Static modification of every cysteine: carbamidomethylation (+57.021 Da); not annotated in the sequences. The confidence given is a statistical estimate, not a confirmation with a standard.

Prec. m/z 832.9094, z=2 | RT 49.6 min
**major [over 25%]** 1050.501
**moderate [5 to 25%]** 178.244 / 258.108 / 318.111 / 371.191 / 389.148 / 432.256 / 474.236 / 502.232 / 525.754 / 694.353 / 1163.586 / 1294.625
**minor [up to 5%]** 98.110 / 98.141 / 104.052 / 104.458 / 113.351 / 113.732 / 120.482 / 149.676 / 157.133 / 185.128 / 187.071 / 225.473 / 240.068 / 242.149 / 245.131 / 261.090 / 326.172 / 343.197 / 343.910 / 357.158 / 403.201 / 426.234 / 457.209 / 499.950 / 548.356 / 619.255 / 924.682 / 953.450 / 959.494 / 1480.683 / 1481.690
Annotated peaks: M immonium 104.05 | a(2) 157.13 | b(2) 185.13 | internal-GE 187.07 | b(3) 242.15 | internal-ML 245.13 | internal-AGE 258.11 | internal-EM 261.09 | internal-GEM 318.11 | a(4) 343.20 | internal-PCV 357.16 | b(4) 371.19 | internal-AGEM 389.15 | y(4) 432.26 | a(5) 474.24 | b(5) 502.23 | y(9)++ 525.75 | internal-PCVFD 619.26 | y(6) 694.35 | y(8) 953.45 | y(9) 1050.50 | y(10) 1163.59 | y(11) 1294.63 | y(13) 1480.68 | y(13) 13C 1481.69
Rank 1: IAGEMLPCVFDVSAR
Confidence in the match: 99%
Modified residues: only the fixed ones
Theoretical neutral mass: 1663.8062 Da
Matched intensity: 81%
Backbone bonds with an ion: 8 of 14

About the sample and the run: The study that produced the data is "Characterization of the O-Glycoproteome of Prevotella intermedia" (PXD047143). Source species: Prevotella intermedia ATCC 25611 = DSM 20706. The sample: strain: ATCC 25611. Digestion: trypsin. Mass spectrometer: Orbitrap Fusion Lumos.